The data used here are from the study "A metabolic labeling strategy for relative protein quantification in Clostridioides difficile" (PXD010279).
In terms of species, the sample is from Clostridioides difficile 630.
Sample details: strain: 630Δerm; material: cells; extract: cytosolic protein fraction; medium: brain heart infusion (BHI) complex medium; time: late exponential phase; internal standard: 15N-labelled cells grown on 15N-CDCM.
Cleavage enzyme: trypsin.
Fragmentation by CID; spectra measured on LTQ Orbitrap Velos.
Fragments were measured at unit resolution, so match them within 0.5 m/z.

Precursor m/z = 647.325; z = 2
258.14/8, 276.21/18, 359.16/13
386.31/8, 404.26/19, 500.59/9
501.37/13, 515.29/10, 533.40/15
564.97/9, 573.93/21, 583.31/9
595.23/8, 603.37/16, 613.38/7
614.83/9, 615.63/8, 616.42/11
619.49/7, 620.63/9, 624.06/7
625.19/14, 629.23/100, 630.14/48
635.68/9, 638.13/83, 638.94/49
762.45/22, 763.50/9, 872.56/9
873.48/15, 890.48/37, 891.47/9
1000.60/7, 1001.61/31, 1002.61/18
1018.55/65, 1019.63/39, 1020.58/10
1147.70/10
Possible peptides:
1. FKQQTQEEQK [near certain]
Mods: none
Formula: C55H88N16O20
Calculated mass: 1292.6361 Da
Matched intensity: 50%
Species: Clostridioides difficile
Order not fixed by the main ion series: T5-Q6, E7-Q9
Interpreted peaks: 276.21: b(2) | 386.31: b(3)-H2O | 404.26: y(3) or b(3) | 515.29: b(4)-NH3 or y(4)-H2O | 533.40: y(4) | 564.97: y(9)-H2O++ | 573.93: y(9)++ | 616.42: b(5)-NH3 | 638.13: precursor-H2O++ | 762.45: y(6) | 763.50: y(6) 13C | 872.56: b(7)-H2O or y(7)-H2O | 873.48: b(7)-NH3 or y(7)-NH3 | 890.48: y(7) | 891.47: y(7) 13C | 1000.60: y(8)-H2O | 1001.61: b(8)-H2O or y(8)-NH3 | 1018.55: y(8) | 1147.70: b(9)